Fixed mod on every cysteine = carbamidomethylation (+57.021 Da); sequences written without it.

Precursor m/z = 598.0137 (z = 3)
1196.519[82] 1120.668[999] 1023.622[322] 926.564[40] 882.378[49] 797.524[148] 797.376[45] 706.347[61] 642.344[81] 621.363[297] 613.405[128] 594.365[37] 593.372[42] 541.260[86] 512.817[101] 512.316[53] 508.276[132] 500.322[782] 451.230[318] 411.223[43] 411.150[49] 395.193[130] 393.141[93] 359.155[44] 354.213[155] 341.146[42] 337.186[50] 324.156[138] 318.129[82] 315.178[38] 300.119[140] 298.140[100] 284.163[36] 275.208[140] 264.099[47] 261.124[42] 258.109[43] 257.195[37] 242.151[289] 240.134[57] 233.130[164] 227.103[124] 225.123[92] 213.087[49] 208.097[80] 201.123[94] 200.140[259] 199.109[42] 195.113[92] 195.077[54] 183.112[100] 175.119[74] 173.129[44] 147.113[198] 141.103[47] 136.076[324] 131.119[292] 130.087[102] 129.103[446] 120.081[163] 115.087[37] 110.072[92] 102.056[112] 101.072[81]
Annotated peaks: {"101.072": "imm Q", "102.056": "imm E", "129.103": "y1-H2O", "130.087": "y1-NH3", "147.113": "y1", "225.123": "b2-NH3", "242.151": "b2", "275.208": "y2", "298.140": "internal PEA", "300.119": "internal ETS-H2O", "318.129": "internal ETS", "324.156": "internal PPE", "341.146": "internal QET-H2O", "354.213": "internal PQK", "359.155": "internal QET", "395.193": "internal PPEA", "411.223": "internal PEAL", "500.322": "y4", "508.276": "internal PPEAL", "512.316": "y9²⁺", "541.260": "b5-H2O", "613.405": "y5", "621.363": "internal PPEALL", "797.524": "y7", "926.564": "y8", "1023.622": "y9", "1120.668": "y10"}
Likeliest peptide: IQETSLPPEALLPQKK (secure)
Calculated monoisotopic mass: 1791.0142 Da | Precursor mass error: +2.8 ppm | Backbone bonds with an ion: 9 of 15 | Source protein: Helix-turn-helix domain-containing protein (FUT82_16235, A0A0B7H1F1) | Residues the ladder does not order: I1-Q2, E3-L6, A10-L11, P13-Q14

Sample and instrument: Recorded for this sample: material: cell pellet. Proteolysis was carried out with trypsin. Spectrometer: Q Exactive.